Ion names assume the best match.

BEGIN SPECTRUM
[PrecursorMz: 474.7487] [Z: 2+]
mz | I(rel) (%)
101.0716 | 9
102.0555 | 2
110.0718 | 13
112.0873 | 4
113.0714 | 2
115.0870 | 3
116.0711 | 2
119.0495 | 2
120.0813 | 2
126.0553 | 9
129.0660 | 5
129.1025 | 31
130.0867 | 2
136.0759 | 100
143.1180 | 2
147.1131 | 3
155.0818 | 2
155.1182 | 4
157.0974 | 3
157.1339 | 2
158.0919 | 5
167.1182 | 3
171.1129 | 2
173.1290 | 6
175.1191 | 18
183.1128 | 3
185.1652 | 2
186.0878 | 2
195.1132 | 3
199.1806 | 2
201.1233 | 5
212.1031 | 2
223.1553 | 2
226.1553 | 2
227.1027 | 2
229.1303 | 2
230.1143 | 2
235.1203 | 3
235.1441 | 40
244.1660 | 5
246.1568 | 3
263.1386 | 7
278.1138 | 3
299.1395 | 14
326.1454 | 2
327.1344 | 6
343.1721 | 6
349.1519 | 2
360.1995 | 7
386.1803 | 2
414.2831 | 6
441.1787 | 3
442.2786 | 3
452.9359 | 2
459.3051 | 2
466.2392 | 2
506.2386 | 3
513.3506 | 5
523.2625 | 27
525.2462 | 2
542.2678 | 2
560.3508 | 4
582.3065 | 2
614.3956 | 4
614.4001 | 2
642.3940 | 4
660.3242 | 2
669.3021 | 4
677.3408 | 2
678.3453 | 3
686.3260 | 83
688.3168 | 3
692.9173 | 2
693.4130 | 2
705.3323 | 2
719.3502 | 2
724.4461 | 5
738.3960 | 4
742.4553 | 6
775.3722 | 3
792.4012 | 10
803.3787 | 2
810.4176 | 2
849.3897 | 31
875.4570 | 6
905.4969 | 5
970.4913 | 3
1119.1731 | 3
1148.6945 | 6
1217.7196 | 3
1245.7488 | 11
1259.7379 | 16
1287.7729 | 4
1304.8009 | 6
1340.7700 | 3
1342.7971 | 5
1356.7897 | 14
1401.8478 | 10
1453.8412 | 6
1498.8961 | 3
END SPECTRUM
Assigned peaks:
y1 +K	147.11
y2 +P	244.17
y6	792.40
b1 +(+43.01)-L	157.10
b4 +NDR	542.27
b5 +Y	705.33
y1-NH3	130.09
y2-H2O	226.16
y6-NH3	775.37
b4-NH3	525.25
a1	129.10
a5	677.34
p-NH3²⁺	466.24
internal-NDR	386.18
immonium R-NH3	112.09
immonium Y	136.08
Top hit: (+43.01)-LNDRYPK
Chance of being right: 0.70
Measured neutral mass: 947.483 Da

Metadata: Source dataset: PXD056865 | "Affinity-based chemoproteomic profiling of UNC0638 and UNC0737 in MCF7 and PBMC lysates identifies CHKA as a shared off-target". The sample was sourced from Homo sapiens. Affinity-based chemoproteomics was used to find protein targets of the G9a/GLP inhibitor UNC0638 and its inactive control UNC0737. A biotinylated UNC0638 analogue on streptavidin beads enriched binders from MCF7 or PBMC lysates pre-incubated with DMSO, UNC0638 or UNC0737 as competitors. Experimental condition: strain: MCF7; material: whole cell lysate; extract: affinity pull-down on immobilised UNC0965 (biotinylated UNC0638). Cleavage enzyme: trypsin. MS used: Q Exactive. These are deconvoluted peaks, so an ion of higher charge, the precursor included, can appear at its 1+ m/z.